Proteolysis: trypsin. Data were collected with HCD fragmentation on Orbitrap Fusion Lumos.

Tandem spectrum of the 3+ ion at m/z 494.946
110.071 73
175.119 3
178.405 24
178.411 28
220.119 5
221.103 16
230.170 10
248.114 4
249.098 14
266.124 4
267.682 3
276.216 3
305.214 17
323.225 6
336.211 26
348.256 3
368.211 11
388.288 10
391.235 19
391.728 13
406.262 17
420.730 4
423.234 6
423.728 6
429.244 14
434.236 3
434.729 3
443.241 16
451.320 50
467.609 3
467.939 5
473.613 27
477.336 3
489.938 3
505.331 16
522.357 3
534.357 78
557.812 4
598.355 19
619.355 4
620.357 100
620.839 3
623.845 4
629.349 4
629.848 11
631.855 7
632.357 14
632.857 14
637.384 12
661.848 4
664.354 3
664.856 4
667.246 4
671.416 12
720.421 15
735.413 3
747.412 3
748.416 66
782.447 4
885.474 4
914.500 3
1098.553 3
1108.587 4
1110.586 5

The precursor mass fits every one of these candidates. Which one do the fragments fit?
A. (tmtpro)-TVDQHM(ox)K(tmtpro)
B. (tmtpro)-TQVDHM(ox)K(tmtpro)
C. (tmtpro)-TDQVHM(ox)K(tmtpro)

The answer is A. Matching the b and y ions to the spectrum gives 10 for A, 8 for B and 8 for C.

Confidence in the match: almost certain
Peak identities:
451.320  y1
598.355  y2
735.413  y3
368.211  y3^2
406.262  b1
505.331  b2
620.357  b3
748.416  b4
885.474  b5
443.241  b5^2
534.357  y2-CH4SO
671.416  y3-CH4SO
336.211  y3-CH4SO^2
423.728  y4-NH3^2
914.500  y5-CH4SO
434.236  b5-H2O^2
434.729  b5-NH3^2
477.336  a2
720.421  a4
473.613  precursor-CH4SO^3
266.124  int(QH)
110.071  immonium H
305.214  cleaved tag